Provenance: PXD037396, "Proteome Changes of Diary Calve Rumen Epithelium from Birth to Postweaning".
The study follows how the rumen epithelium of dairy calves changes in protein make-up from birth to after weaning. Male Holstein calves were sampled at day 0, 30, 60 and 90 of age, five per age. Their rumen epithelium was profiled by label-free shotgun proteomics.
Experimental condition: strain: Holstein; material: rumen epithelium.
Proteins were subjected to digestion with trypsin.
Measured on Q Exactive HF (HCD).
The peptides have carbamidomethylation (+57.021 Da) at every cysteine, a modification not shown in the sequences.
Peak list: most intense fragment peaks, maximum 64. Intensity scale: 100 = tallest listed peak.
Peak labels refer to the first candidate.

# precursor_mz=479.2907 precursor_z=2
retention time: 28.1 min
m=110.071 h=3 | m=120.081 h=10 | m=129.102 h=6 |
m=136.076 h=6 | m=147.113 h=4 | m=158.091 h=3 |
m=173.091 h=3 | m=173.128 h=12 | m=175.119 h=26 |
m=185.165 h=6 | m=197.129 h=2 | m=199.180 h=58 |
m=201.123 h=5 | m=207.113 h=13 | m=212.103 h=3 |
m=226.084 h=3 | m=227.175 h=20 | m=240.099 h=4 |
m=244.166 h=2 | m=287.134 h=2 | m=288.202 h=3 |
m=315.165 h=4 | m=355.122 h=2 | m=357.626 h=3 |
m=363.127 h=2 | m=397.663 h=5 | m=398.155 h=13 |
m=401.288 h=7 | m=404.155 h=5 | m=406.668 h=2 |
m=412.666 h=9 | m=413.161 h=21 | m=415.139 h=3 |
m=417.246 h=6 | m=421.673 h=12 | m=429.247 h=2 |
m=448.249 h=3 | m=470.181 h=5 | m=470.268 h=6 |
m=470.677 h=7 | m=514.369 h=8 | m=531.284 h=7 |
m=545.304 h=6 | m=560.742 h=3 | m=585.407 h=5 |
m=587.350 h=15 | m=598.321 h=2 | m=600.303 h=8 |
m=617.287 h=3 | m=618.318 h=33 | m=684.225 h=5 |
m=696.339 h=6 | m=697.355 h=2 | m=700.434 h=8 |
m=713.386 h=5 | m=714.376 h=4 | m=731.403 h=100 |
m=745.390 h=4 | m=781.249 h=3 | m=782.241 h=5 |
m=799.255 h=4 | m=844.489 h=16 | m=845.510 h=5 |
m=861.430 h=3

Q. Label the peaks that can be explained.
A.
* 175.119 = y1 +R
* 417.246 = y3 +IE
* 531.284 = y4 +N
* 618.318 = y5 +S
* 731.403 = y6 +L
* 844.489 = y7 +I
* 227.175 = b2 +II
* 158.091 = y1-17
* 287.134 = y2-17
* 713.386 = y6-18
* 714.376 = y6-17
* 199.180 = a2
* 173.128 = int LS-28
* 201.123 = int LS
* 315.165 = int LSN

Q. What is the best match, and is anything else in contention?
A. {"IILSNIER": "99%"}

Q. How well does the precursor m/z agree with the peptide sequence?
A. Compared with the calculated m/z (479.2900), the error amounts to +1.4 ppm.